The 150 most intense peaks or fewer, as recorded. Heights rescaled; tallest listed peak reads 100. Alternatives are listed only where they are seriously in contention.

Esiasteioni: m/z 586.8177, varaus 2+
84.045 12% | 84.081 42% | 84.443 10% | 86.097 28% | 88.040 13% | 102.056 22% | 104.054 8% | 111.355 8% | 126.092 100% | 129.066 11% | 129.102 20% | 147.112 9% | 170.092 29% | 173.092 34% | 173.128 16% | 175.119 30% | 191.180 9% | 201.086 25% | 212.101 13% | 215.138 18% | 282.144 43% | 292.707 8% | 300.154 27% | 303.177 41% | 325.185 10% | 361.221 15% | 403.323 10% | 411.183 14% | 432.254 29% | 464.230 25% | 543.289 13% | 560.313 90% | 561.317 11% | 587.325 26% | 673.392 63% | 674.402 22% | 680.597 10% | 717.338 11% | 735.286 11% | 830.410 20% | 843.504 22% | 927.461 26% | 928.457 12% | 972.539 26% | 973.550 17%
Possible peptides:
  AEEK(ac)LQASVR, 0.99
Mods: acetylation on K4 | Calculated mass: 1171.6197 Da | Mass error: +1.0 ppm | Matched intensity: 51% | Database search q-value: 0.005 | Protein's organism: Homo sapiens | Precursor neutral mass: 1171.621 Da
Assigned peaks: 84.045 [imm(E-H2O)], 86.097 [imm(L/I)], 102.056 [imm(E)], 126.092 [imm(K(ac)-NH3)], 173.092 [a2], 175.119 [y1], 201.086 [b2], 361.221 [y3], 432.254 [y4], 543.289 [y5-NH3], 560.313 [y5], 561.317 [y5 13C], 673.392 [y6], 843.504 [y7], 972.539 [y8], 973.550 [y8 13C]

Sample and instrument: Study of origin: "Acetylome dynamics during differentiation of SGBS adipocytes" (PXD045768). The sample was taken from Homo sapiens. Sample conditions: strain: SGBS; material: differentiating adipocytes (cells); treatment: adipogenic differentiation; extract: acetyl-lysine immunoaffinity enriched peptides. Digestion enzyme: trypsin. Data were collected on Q Exactive HF.